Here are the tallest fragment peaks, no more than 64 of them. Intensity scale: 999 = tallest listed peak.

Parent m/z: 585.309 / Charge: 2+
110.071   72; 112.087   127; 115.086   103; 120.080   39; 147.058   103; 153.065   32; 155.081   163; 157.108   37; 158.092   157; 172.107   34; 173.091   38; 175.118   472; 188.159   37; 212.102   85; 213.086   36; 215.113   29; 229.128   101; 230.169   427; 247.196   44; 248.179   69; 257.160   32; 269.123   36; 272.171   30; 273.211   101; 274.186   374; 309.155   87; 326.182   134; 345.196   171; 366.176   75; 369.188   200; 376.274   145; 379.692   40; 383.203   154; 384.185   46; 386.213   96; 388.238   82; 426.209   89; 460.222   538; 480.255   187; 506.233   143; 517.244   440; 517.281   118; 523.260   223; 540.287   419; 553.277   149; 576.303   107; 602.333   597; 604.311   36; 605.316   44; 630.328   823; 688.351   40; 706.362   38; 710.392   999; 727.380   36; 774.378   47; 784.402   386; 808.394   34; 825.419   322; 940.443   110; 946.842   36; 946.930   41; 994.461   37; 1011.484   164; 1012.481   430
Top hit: (+229.16)-DDGLPGPGGR
Match confidence: firm
PTMs: a TMT 6/10/11-plex tag on the N-terminus | Molecular formula: C46[13C]4H81N14[15N]O17 | Monoisotopic mass: 1168.6039 Da | Matched intensity: 67% | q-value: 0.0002 | Protein: Uncharacterized protein (CHLRE_05g234640v5, A0A2K3DSM6) | Taxon: Chlamydomonas reinhardtii | Observed mass: 1168.603 Da | Residues the ladder does not order: P7-G9
Peak identities: y8 at 710.39, b4 at 630.33, a4 at 602.33, b2 at 460.22, y1 at 175.12, b3 at 517.24, intact tag at 230.17, y6 at 540.29, b6 at 784.40, y9 at 825.42, y6-NH3 at 523.26, y4-NH3 at 369.19, b1 at 345.20, int(PG) at 155.08, y1-NH3 at 158.09, immonium R-NH3 at 112.09, p-H2O++ at 576.30, y4 at 386.21, y5-NH3 at 426.21, int(PGPG) at 309.16, int(GPG) at 212.10, int(PGPGG) at 366.18, y1-H2O at 157.11, b5 at 727.38, int(GPGG) at 269.12, y9-NH3 at 808.39, y2-NH3 at 215.11

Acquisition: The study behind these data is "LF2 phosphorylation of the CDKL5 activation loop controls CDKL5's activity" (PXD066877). Taxon: Chlamydomonas reinhardtii. The sample: method: TMT 6-plex, Q Exactive Plus. Protein digestion was performed with trypsin. Fragmentation was done with HCD.